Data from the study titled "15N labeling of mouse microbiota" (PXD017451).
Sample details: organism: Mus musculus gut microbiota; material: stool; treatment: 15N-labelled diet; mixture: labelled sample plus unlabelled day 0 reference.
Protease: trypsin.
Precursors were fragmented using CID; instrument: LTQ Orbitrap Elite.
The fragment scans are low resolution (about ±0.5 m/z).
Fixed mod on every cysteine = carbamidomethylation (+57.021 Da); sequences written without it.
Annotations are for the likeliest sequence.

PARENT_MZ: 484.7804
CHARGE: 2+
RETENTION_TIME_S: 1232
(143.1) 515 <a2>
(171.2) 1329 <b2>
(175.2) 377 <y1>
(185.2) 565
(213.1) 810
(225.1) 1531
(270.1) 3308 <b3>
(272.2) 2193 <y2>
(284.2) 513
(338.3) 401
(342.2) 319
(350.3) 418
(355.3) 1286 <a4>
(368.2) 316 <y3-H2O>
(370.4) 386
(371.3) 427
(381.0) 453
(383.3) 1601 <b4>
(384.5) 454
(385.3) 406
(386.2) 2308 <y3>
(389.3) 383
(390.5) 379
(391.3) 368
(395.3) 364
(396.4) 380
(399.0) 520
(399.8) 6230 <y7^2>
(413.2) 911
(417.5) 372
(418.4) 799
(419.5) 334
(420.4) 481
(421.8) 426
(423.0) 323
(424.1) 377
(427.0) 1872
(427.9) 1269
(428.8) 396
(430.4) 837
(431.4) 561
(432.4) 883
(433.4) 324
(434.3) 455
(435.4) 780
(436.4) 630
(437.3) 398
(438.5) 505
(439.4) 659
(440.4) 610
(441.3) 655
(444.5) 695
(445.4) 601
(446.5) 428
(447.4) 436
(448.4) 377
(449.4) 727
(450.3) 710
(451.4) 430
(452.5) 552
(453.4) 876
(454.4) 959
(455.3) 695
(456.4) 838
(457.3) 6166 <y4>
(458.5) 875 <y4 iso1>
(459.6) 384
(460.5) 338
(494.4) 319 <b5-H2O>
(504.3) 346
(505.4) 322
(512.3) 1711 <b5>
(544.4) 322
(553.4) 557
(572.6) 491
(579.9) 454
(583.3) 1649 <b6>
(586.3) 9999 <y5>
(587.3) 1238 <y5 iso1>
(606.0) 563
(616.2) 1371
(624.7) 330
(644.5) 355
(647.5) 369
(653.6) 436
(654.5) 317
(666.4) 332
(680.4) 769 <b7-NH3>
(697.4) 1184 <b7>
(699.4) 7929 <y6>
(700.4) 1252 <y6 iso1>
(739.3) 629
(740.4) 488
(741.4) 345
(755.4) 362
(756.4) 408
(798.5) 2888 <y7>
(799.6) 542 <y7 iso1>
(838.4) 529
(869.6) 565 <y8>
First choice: VAVLEANPR
Confidence: confident
Alternative assignments: none close
Modifications: none
Calculated mass: 967.5451 Da
Precursor mass error: +1.2 ppm
Matched intensity: 57%
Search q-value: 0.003